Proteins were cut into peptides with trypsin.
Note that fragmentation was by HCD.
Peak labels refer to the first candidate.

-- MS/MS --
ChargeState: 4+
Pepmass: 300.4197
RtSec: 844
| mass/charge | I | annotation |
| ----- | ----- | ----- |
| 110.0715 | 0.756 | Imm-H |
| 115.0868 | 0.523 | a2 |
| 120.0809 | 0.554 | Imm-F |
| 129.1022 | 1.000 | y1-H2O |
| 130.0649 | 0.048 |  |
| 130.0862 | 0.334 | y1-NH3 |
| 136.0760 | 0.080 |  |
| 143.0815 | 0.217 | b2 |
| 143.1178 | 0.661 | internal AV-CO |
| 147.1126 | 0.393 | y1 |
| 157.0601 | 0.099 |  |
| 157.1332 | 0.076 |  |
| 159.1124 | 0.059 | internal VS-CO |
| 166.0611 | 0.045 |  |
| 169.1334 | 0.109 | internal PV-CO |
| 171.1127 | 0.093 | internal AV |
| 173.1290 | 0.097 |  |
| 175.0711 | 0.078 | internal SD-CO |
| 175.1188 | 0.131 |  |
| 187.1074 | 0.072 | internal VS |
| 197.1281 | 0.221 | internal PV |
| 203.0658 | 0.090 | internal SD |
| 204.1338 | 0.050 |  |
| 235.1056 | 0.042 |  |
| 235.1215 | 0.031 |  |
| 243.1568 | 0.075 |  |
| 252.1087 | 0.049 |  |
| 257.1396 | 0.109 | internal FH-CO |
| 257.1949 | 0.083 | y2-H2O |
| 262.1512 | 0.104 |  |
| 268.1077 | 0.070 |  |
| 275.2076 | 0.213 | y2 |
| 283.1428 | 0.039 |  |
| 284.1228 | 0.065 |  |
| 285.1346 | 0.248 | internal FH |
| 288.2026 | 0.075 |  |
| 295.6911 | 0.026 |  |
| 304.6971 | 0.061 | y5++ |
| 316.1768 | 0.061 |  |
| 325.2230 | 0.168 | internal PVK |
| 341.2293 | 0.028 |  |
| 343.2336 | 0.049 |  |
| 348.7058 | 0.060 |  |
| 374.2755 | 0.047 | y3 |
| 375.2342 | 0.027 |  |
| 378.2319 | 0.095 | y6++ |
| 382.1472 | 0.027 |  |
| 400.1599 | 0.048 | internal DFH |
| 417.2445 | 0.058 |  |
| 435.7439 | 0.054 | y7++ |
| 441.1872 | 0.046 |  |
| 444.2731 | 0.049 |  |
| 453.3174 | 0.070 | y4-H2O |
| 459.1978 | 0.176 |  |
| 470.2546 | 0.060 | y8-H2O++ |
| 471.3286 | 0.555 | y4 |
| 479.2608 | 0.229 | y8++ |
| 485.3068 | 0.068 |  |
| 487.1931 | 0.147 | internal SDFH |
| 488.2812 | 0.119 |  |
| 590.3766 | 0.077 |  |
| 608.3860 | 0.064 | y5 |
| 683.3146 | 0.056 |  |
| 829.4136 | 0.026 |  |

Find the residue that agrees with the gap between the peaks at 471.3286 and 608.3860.
Gap 137.0574: histidine (H), residue mass 137.0589.

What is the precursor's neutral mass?
Using (m/z − 1.00728) × 4, the mass is 1197.650 Da.

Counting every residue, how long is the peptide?
It has 11 residues.

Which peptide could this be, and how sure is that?
1. AAVSDFHPVKK (99%)